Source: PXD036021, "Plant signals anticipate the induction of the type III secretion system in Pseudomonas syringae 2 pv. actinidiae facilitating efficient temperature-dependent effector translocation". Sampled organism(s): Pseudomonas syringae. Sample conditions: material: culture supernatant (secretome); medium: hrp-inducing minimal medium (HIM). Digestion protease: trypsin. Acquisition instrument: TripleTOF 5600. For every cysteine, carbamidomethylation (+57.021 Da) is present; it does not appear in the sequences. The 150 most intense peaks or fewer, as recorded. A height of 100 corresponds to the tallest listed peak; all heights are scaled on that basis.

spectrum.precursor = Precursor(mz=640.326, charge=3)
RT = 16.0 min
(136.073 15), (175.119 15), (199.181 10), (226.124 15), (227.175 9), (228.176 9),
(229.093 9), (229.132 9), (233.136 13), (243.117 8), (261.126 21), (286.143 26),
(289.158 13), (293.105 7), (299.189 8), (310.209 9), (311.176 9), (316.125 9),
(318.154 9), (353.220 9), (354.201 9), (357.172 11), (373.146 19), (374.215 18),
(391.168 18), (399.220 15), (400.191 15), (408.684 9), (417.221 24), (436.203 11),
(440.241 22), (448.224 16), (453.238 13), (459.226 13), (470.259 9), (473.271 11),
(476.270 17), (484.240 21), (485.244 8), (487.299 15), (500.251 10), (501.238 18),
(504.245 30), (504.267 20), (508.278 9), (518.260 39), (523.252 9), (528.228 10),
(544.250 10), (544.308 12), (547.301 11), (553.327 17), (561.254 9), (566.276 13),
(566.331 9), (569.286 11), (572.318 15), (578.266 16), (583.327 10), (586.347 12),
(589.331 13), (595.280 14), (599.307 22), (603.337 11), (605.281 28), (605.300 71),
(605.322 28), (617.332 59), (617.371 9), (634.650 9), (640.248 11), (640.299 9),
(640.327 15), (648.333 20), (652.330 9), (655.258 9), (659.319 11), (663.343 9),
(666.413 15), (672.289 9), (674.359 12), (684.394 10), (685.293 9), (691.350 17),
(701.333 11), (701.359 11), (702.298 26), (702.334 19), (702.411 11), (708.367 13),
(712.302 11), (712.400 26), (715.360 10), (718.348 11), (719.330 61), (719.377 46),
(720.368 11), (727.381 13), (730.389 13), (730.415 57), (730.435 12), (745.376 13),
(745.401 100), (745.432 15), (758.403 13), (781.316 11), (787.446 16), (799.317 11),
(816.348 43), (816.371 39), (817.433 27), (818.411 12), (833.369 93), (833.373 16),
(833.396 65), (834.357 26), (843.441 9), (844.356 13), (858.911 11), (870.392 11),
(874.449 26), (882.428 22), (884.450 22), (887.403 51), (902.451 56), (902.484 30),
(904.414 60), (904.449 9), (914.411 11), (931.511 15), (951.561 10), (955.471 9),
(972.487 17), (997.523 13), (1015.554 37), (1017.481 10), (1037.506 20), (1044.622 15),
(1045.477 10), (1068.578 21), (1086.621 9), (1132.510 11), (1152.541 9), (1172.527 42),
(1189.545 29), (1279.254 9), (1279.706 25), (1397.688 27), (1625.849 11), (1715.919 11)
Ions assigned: 175.119 y1+; 289.158 y2+; 417.221 y3+; 518.260 y4+; 605.300 y5+; 719.330 y6+; 833.396 y7+; 904.414 y8+; 1132.510 y10+; 1189.545 y11+; 595.280 y11++; 708.367 y13++; 391.168 b4+; 504.245 b5+; 617.332 b6+; 730.415 b7+; 787.446 b8+; 902.451 b9+; 1015.554 b10+; 400.191 y3-NH3+; 500.251 y4-H2O+; 501.238 y4-NH3+; 701.333 y6-H2O+; 816.371 y7-NH3+; 408.684 y7-NH3++; 887.403 y8-NH3+; 1172.527 y11-NH3+; 1397.688 y13-H2O+; 373.146 b4-H2O+; 666.413 b7-CH4SO+; 712.400 b7-H2O+; 884.450 b9-H2O+; 997.523 b10-H2O+; 1068.578 b11-H2O+; 634.650 p-NH3+++; 640.327 p+++; 199.181 internal IL-CO; 227.175 internal IL; 229.093 internal NN; 261.126 internal M[Oxidation]I; 316.125 internal NNS; 399.220 internal LLGD
Proposed peptides: {"GSVM[Oxidation]ILLGDLANNSTQNR": 0.99}
Calculated mass: 1917.9578 Da
Explained intensity: 40%
Measured neutral mass: 1917.956 Da